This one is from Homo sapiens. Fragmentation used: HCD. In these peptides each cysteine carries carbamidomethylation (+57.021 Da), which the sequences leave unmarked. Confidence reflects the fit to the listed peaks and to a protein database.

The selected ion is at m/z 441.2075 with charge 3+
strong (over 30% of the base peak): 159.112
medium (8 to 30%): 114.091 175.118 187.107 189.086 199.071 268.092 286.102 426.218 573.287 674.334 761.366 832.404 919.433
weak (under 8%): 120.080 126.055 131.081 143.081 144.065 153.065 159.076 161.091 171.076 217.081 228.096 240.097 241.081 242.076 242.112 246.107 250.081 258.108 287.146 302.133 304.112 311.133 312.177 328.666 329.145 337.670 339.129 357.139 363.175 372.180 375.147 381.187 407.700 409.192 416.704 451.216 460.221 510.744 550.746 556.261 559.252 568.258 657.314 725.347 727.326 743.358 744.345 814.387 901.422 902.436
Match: SVDTSASTFNHR, probability 0.99
Modifications: none
Matched intensity: 83%
Bonds covered: 10 of 11
Assigned peaks: 120.080 imm F, 131.081 internal SA-CO, 159.076 internal SA, 159.112 a2, 161.091 internal TS-CO, 171.076 internal TS-H2O, 175.118 y1, 187.107 b2, 189.086 internal TS, 199.071 internal DT-H2O, 217.081 internal DT, 228.096 internal SAS-H2O, 246.107 internal SAS, 286.102 internal DTS-H2O, 287.146 y4^2+, 302.133 b3, 304.112 internal DTS, 312.177 y2, 328.666 y5-H2O^2+, 337.670 y5^2+, 372.180 y6-H2O^2+, 375.147 internal DTSA, 381.187 y6^2+, 407.700 y7-H2O^2+, 409.192 y3-NH3, 416.704 y7^2+, 426.218 y3, 451.216 y8-H2O^2+, 460.221 y8^2+, 510.744 y9^2+, 556.261 y4-NH3, 559.252 y10-H2O^2+, 568.258 y10^2+, 573.287 y4, 657.314 y5-NH3, 674.334 y5, 743.358 y6-H2O, 744.345 y6-NH3, 761.366 y6, 814.387 y7-H2O, 832.404 y7, 901.422 y8-H2O, 919.433 y8